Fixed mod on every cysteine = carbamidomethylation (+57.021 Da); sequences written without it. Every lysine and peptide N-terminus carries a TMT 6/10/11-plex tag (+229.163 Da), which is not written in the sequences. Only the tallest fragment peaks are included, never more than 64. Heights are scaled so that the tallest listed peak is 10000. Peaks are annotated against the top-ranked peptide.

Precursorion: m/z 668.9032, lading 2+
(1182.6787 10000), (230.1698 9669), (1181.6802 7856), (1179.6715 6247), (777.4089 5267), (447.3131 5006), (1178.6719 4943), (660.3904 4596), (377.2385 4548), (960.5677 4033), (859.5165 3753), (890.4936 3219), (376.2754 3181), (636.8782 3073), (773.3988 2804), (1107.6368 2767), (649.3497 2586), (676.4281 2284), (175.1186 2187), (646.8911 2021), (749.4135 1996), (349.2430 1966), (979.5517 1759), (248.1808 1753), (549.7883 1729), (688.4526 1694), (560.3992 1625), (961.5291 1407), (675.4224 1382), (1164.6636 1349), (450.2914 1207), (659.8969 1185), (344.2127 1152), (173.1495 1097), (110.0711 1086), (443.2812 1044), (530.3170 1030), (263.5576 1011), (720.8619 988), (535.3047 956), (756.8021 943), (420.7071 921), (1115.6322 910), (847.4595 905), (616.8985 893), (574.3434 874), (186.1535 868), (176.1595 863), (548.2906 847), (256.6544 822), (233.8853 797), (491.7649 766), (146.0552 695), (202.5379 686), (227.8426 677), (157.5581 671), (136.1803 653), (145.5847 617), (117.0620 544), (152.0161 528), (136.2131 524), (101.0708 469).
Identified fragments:
intact tag 230.1698
b5 777.4089
y2 447.3131
precursor-NH3²⁺ 660.3904
b1 377.2385
y7 960.5677
y6 859.5165
b6 890.4936
y1 376.2754
b4 649.3497
a5 749.4135
a1 349.2430
y4 688.4526
y3 560.3992
b7 961.5291
a2 450.2914
precursor-H2O²⁺ 659.8969
b3 535.3047
Q immonium 101.0708
Proposed sequence: FTGNQIAK
Match probability: 0.99
Chemical formula: C55[13C]8H103N13[15N]2O16
Monoisotopic mass: 1335.7916 Da
Precursor error: +0.2 ppm
Cleavages seen: 7 of 7
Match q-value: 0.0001
Protein match: Xylulose kinase (XYLB, A0ABI7WP69)
Position in protein: 171-178
Protein's organism: Felis catus
Precursor neutral mass: 1335.792 Da

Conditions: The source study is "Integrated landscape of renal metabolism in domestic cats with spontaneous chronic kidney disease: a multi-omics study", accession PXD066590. Species sampled: Felis catus. Sample conditions: material: kidney medulla. Digest: trypsin. Acquisition instrument: Orbitrap Fusion Lumos.